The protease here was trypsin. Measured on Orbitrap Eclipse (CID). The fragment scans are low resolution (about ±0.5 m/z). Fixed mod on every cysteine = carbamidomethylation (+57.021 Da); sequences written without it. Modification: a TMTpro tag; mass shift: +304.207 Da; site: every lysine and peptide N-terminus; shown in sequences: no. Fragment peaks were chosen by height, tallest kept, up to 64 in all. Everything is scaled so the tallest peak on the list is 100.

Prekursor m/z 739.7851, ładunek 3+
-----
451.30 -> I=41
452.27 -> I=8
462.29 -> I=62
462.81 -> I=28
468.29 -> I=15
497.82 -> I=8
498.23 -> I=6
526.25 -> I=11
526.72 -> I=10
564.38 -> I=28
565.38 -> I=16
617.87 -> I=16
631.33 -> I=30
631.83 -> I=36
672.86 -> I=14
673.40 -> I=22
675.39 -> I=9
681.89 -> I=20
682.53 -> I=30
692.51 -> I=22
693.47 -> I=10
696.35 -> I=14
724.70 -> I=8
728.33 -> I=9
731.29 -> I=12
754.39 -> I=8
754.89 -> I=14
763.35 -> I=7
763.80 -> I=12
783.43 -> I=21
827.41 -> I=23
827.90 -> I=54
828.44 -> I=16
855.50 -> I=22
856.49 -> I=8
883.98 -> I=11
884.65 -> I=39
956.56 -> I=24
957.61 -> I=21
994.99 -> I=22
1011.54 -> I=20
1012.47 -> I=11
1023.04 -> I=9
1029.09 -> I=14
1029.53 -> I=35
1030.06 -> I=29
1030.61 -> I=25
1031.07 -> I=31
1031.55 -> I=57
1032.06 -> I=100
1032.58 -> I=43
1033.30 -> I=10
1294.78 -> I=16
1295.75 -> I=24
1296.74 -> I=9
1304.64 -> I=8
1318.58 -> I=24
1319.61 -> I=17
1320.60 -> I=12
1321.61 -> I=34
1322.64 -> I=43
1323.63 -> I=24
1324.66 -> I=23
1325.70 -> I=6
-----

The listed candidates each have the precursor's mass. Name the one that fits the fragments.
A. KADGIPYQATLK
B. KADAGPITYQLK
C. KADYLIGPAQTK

B, namely KADAGPITYQLK.

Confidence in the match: near certain, 99%
Peak labels: b3++ = 462.29, b10++ = 827.90, y1+ = 451.30, b7++ = 631.83, y2+ = 564.38, y5+ = 956.56, y4+ = 855.50, y3+ = 692.51, b8++ = 681.89, y9+ = 1294.78, b9++ = 763.80, b11++ = 883.98, b5++ or y6-H2O++ = 526.25, y3+ 13C = 693.47, y3-NH3+ = 675.39, y4+ 13C = 856.49, y1+ 13C = 452.27, b9-H2O++ = 754.39, b4++ = 497.82